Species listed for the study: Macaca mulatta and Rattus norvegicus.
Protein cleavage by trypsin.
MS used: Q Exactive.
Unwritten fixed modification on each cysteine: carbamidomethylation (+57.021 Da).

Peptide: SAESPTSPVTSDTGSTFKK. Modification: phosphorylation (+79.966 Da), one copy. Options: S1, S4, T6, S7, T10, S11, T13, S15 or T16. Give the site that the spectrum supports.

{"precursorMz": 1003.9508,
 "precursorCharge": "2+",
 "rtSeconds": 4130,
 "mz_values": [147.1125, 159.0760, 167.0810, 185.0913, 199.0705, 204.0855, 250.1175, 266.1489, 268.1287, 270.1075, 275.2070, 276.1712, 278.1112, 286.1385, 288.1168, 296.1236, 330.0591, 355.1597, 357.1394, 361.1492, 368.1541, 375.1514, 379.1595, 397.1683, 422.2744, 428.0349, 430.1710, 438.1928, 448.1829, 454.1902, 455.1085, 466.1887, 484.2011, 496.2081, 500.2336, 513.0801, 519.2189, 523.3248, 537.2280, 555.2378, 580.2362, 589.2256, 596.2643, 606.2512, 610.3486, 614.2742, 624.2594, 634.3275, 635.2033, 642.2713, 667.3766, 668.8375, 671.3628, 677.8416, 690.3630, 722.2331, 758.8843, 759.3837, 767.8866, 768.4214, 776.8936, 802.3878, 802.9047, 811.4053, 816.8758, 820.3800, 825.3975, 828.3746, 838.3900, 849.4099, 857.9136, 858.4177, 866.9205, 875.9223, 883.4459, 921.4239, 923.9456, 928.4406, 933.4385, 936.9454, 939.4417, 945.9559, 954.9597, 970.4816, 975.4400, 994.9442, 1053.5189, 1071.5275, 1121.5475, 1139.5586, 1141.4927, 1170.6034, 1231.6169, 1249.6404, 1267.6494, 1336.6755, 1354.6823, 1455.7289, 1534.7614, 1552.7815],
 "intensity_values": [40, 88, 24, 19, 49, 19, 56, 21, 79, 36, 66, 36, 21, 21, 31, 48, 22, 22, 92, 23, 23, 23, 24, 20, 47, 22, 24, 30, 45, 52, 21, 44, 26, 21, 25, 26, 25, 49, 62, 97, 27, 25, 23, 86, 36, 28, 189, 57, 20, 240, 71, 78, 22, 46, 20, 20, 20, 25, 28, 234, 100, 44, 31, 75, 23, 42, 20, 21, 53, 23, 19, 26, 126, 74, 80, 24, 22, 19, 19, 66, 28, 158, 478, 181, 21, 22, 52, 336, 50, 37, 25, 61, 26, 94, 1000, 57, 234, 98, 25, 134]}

Result: site S4, SAES[Phospho]PTSPVTSDTGSTFKK. The ions y(15)^2 at 776.8936, y(14) at 1455.7289 and y(15) at 1552.7815 fit S4 and not T6. A modification at S4 accounts for b(2) at 159.0760 and b(3) at 288.1168, whereas one at S1 does not. y(15)^2 at 776.8936, y(13) at 1354.6823 and y(15) at 1552.7815: consistent with S4, not with S7.

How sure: 99%
Explained peaks: 147.1125 -> y(1); 159.0760 -> b(2); 167.0810 -> int SP-18; 185.0913 -> int SP; 268.1287 -> int PTS-18; 270.1075 -> b(3)-18; 275.2070 -> y(2); 276.1712 -> int FK; 286.1385 -> int PTS; 288.1168 -> b(3); 357.1394 -> b(4)-98; 422.2744 -> y(3); 454.1902 -> b(5)-98; 500.2336 -> int PVTSD; 523.3248 -> y(4); 555.2378 -> b(6)-98; 610.3486 -> y(5); 634.3275 -> y(12)^2; 635.2033 -> b(6)-18; 642.2713 -> b(7)-98; 667.3766 -> y(6); 668.8375 -> y(13)-18^2; 677.8416 -> y(13)^2; 722.2331 -> b(7)-18; 767.8866 -> y(15)-18^2; 768.4214 -> y(7); 776.8936 -> y(15)^2; 811.4053 -> y(16)-98^2; 838.3900 -> b(9)-98; 875.9223 -> y(17)-98^2; 883.4459 -> y(8); 939.4417 -> b(10)-98; 954.9597 -> p-98^2; 970.4816 -> y(9); 994.9442 -> p-18^2; 1053.5189 -> y(10)-18; 1071.5275 -> y(10); 1141.4927 -> b(12)-98; 1170.6034 -> y(11); 1249.6404 -> y(12)-18; 1267.6494 -> y(12); 1336.6755 -> y(13)-18; 1354.6823 -> y(13); 1455.7289 -> y(14); 1534.7614 -> y(15)-18; 1552.7815 -> y(15)